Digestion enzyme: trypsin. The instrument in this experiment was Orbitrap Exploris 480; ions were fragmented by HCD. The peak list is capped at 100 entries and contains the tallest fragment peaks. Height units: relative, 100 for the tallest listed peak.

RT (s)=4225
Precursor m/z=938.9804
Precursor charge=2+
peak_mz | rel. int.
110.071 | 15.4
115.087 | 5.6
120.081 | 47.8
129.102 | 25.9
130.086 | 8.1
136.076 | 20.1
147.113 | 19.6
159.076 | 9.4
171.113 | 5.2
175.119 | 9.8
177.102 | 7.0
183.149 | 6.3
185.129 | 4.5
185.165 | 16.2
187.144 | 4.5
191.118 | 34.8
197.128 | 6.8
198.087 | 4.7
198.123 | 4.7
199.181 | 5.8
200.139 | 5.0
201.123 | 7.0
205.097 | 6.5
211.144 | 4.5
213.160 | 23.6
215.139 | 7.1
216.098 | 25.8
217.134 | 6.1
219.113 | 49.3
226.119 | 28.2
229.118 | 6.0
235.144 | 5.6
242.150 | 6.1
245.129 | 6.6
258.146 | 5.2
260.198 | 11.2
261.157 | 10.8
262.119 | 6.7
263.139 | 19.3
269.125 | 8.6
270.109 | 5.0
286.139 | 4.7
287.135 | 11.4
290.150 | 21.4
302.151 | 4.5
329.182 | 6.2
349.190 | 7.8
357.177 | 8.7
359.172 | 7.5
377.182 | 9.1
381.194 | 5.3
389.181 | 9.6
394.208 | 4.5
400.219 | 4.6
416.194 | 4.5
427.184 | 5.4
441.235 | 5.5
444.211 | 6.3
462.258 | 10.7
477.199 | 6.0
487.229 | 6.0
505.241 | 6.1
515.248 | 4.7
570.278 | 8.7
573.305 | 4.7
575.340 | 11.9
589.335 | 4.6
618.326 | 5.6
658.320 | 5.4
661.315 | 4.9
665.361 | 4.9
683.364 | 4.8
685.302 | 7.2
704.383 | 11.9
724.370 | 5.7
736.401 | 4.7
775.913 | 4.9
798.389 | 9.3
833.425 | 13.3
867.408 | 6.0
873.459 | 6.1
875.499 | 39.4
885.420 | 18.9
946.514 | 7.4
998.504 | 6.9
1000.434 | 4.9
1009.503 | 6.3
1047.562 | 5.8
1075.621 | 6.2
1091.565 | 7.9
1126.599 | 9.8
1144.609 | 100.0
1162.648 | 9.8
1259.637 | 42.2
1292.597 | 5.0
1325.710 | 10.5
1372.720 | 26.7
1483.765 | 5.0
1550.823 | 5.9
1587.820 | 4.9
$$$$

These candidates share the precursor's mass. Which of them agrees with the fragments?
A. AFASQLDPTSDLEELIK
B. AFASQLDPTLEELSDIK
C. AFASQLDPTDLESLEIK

AFASQLDPTLEELSDIK, labeled B. Matching the b and y ions to the spectrum gives 13 for A, 17 for B and 13 for C.

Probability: 99%
Annotated peaks: y(10) at 1144.609 | b(2) at 219.113 | imm F at 120.081 | y(11) at 1259.637 | a(2) at 191.118 | y(12) at 1372.720 | y(1)-H2O at 129.102 | int. SQ at 216.098 | b(3) at 290.150 | y(1) at 147.113 | y(7) at 833.425 | y(5) at 575.340 | y(6) at 704.383 | int. ASQ at 287.135 | y(2) at 260.198 | y(4) at 462.258 | y(10)-H2O at 1126.599 | int. AS at 159.076 | b(4) at 377.182 | int. PTLEE at 570.278 | int. QLD at 357.177 | int. ASQ-H2O at 269.125 | y(1)-NH3 at 130.086 | a(4) at 349.190 | b(4)-H2O at 359.172 | y(8) at 946.514 | int. TL at 215.139 | int. LS at 201.123 | int. TL-H2O at 197.128 | int. SQLD at 444.211 | int. SQL at 329.182 | int. QL at 242.150 | b(5) at 505.241 | int. LD at 229.118 | b(5)-H2O at 487.229 | y(9) at 1047.562 | b(6) at 618.326 | int. PTLE at 441.235 | y(13)-NH3 at 1483.765 | y(14) at 1587.820 | int. PTLEEL at 683.364 | int. SQ-H2O at 198.087 | int. ASQL at 400.219 | int. TL-CO at 187.144